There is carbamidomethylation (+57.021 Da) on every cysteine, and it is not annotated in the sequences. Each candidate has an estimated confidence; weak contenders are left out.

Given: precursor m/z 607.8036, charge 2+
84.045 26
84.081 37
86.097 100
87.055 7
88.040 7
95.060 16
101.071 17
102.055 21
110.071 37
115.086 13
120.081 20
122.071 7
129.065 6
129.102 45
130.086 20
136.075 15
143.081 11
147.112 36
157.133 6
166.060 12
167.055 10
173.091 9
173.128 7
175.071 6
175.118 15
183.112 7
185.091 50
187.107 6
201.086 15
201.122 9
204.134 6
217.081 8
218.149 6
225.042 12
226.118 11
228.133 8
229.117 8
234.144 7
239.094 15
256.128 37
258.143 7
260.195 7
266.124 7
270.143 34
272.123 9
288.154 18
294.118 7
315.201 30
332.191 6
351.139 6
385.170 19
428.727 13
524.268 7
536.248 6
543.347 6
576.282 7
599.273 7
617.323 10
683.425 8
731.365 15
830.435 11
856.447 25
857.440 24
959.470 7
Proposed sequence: [Acetyl]-AAAEVNGSSAPAK
Match confidence: 99%
Chemical formula: C50H83N15O20 | Calculated monoisotopic mass: 1213.5939 Da | Source protein: Heterogeneous nuclear ribonucleoprotein R (HNRNPR, A0A671XCU2) | Residues: 10-22 | Organism: Sparus aurata
What each peak is:
  147.11 y1 +K
  218.15 y2 +A
  315.20 y3 +P
  617.32 y7
  731.37 y8 +N
  830.44 y9 +V
  959.47 y10 +E
  185.09 b2 +[Acetyl]-AA
  256.13 b3 +A
  385.17 b4 +E
  129.10 y1-H2O
  130.09 y1-NH3
  201.12 y2-NH3
  228.13 a3
  272.12 AAE internal
  84.05 Imm-E-H2O
  84.08 Imm-K-NH3
  87.06 Imm-N
  102.06 Imm-E

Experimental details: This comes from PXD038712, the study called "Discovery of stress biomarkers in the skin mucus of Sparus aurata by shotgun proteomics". Species: Sparus aurata. Sample conditions: material: skin mucus; treatment: hypoxia. Digestion was done with trypsin. Measurements were performed with Q Exactive as the instrument.